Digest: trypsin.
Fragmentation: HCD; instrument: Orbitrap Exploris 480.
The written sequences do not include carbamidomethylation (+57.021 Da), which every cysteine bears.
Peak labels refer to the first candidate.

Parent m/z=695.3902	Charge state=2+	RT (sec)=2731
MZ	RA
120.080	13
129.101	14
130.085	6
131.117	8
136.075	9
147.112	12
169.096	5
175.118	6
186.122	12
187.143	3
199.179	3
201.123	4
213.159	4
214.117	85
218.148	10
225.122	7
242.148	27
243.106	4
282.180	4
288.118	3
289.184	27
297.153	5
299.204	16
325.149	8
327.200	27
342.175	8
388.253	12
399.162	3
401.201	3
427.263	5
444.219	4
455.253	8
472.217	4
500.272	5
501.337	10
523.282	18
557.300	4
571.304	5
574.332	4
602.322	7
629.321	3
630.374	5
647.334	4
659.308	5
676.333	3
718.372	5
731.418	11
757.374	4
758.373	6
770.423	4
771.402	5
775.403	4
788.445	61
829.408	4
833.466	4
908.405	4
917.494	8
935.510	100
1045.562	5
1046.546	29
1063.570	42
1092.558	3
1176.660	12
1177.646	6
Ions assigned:
* 147.112 = y1+
* 218.148 = y2+
* 289.184 = y3+
* 388.253 = y4+
* 501.337 = y5+
* 630.374 = y6+
* 731.418 = y7+
* 788.445 = y8+
* 935.510 = y9+
* 1063.570 = y10+
* 1176.660 = y11+
* 214.117 = b3+
* 327.200 = b4+
* 455.253 = b5+
* 602.322 = b6+
* 129.101 = y1-H2O+
* 130.085 = y1-NH3+
* 201.123 = y2-NH3+
* 917.494 = y9-H2O+
* 1045.562 = y10-H2O+
* 1046.546 = y10-NH3+
* 523.282 = y10-H2O++
* 186.122 = a3+
* 299.204 = a4+
* 427.263 = a5+
* 574.332 = a6+
* 213.159 = VL internal
* 242.148 = LQ internal
* 288.118 = GTE internal
* 401.201 = GTEL internal
* 120.080 = F immonium
Peptide matches:
* GGVLQFGTELVAAK (99%)
Formula: C63H104N16O19
Monoisotopic mass: 1388.7664 Da
Precursor mass error: -0.4 ppm
Intensity explained: 79%
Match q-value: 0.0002